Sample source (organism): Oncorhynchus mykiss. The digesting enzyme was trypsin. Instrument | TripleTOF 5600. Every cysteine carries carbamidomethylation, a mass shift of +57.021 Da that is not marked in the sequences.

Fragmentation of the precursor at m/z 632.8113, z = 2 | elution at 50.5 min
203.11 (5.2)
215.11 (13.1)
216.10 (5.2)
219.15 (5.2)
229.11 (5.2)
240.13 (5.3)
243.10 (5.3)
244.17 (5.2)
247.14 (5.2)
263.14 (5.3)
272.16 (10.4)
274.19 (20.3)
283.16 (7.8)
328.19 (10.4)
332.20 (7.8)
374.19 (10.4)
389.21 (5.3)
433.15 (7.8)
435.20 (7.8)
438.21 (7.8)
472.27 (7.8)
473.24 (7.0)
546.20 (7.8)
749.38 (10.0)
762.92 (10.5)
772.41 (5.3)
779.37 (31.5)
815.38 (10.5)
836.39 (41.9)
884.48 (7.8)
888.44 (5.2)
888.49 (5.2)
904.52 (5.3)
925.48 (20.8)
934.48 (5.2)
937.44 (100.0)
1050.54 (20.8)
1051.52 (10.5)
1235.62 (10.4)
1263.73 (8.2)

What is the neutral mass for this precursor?
The m/z less the proton mass (1.00728), all multiplied by 2, is 1263.608 Da.

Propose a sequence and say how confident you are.
DVITGNEFDVR
Confidence: confident

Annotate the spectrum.
272.16 → internal ITG
274.19 → y2
328.19 → b3
389.21 → y3
779.37 → y6
836.39 → y7
937.44 → y8
1050.54 → y9